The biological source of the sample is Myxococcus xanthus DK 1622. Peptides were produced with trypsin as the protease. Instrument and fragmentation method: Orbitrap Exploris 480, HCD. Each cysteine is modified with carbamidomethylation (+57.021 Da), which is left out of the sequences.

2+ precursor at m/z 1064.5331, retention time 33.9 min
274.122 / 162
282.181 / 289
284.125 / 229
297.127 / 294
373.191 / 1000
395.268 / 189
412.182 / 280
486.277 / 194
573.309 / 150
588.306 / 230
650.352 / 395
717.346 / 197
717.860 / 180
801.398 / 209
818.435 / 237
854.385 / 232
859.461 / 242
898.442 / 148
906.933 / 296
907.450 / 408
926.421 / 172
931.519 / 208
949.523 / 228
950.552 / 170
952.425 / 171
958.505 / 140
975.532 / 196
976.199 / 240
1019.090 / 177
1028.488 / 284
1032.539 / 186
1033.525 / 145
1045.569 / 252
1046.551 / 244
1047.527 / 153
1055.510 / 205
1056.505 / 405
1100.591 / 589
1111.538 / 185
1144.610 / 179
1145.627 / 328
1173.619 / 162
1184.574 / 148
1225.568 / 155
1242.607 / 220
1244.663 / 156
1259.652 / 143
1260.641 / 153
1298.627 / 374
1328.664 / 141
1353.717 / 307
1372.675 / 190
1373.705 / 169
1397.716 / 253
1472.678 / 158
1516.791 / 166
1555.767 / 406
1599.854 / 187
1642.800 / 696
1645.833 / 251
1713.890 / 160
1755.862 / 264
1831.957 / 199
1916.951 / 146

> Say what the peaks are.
[(297.127, "y2 +MF"), (1028.488, "y9"), (1184.574, "y10 +R"), (1298.627, "y11 +N"), (1397.716, "y12 +V"), (1555.767, "y14 +GT"), (1642.800, "y15 +S"), (1755.862, "y16 +L"), (373.191, "b3 +LVC"), (486.277, "b4 +L"), (573.309, "b5 +S"), (1100.591, "b10"), (1353.717, "b13 +PGV"), (1516.791, "b14 +Y"), (1645.833, "b15 +E"), (1831.957, "b17 +VS"), (907.450, "b17-H2O^2"), (1055.510, "prec-H2O^2")]

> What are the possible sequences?
LVCLSGTVNRPGVYEVSMF
P(correct): 0.99

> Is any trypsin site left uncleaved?
Zero missed sites.